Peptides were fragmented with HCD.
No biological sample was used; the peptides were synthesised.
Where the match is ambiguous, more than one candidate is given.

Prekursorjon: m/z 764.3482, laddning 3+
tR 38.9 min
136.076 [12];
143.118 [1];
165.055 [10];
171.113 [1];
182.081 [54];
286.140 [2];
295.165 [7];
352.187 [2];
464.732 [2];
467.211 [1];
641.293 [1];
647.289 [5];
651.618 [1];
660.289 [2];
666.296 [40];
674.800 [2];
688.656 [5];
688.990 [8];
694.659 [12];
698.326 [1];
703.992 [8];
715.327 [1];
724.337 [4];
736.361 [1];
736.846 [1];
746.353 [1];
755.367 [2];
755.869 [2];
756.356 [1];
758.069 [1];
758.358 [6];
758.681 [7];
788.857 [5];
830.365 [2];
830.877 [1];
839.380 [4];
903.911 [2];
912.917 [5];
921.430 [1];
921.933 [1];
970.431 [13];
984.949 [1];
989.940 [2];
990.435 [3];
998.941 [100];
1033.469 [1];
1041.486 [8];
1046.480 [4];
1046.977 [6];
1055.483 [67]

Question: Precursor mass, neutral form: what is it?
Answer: In daltons, 2290.023, from (m/z − 1.00728) × 3.

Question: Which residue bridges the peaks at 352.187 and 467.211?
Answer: Gap: 115.024 | Match: aspartate (D) | Residue mass: 115.027

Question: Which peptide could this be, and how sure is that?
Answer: DSIC[+57.0215]RAWGQHHVETFDGLY [99%]

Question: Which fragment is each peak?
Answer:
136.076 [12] [immonium Y];
143.118 [1] [int GL-CO];
165.055 [10] [?];
171.113 [1] [int GL];
182.081 [54] [y1];
286.140 [2] [int DGL];
295.165 [7] [y2];
352.187 [2] [y3];
464.732 [2] [?];
467.211 [1] [y4];
641.293 [1] [?];
647.289 [5] [?];
651.618 [1] [?];
660.289 [2] [?];
666.296 [40] [b11-NH3²⁺];
674.800 [2] [b11²⁺];
688.656 [5] [?];
688.990 [8] [?];
694.659 [12] [?];
698.326 [1] [?];
703.992 [8] [?];
715.327 [1] [y6];
724.337 [4] [b12²⁺];
736.361 [1] [?];
736.846 [1] [?];
746.353 [1] [?];
755.367 [2] [?];
755.869 [2] [?];
756.356 [1] [?];
758.069 [1] [?];
758.358 [6] [?];
758.681 [7] [precursor-NH3³⁺];
788.857 [5] [b13²⁺];
830.365 [2] [?];
830.877 [1] [b14-NH3²⁺];
839.380 [4] [b14²⁺];
903.911 [2] [b15-H2O²⁺];
912.917 [5] [b15²⁺];
921.430 [1] [?];
921.933 [1] [?];
970.431 [13] [b16²⁺];
984.949 [1] [?];
989.940 [2] [b17-H2O²⁺];
990.435 [3] [b17-NH3²⁺];
998.941 [100] [b17²⁺];
1033.469 [1] [?];
1041.486 [8] [?];
1046.480 [4] [b18-H2O²⁺];
1046.977 [6] [b18-NH3²⁺];
1055.483 [67] [b18²⁺]

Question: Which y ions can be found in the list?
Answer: y1, y2, y3, y4 and y6.

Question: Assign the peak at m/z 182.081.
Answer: The signal at m/z 182.081 corresponds to y1, namely the last residue (Y), charge 1+.

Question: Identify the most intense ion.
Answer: m/z 998.941 is labelled b17²⁺, which refers to the first 17 residues (DSICRAWGQHHVETFDG), charge 2+.